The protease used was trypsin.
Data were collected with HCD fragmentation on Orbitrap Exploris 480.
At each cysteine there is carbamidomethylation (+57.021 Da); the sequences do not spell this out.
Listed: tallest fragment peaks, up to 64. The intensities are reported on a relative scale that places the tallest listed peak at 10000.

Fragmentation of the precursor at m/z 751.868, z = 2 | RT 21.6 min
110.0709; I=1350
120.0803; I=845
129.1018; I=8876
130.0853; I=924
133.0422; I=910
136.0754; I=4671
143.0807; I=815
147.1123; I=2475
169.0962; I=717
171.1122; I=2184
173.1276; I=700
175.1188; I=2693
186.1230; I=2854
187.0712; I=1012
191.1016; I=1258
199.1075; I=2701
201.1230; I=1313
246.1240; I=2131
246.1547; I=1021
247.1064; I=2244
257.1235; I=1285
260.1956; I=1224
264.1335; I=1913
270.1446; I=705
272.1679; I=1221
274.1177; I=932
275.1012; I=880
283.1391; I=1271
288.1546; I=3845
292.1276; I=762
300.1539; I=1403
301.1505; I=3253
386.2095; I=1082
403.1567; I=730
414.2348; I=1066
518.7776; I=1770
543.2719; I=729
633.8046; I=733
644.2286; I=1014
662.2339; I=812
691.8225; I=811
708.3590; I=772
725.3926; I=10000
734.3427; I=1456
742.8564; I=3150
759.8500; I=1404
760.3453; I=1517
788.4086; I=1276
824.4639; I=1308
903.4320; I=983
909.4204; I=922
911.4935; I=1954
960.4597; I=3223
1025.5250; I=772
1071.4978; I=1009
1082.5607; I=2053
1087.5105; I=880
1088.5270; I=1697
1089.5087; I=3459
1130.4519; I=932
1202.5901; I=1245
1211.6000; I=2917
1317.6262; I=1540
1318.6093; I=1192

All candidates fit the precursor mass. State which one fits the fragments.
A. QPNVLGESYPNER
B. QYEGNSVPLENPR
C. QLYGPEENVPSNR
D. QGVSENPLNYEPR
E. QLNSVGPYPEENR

Pick B, QYEGNSVPLENPR. A count of matched b and y ions gives 1 for A, 10 for B, 1 for C, 3 for D and 1 for E.

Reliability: 99%
Peak identities: y1 (175.1188) | y2 (272.1679) | y3 (386.2095) | y6 (725.3926) | y7 (824.4639) | y8 (911.4935) | y9 (1025.5250) | y10 (1082.5607) | y11 (1211.6000) | b2 (292.1276) | y6-NH3 (708.3590) | b2-H2O (274.1177) | b2-NH3 (275.1012) | b3-H2O (403.1567) | b6-NH3 (662.2339) | a2 (264.1335) | precursor-H2O++ (742.8564) | int NSV-H2O (283.1391) | int NSV (301.1505) | imm. Y (136.0754)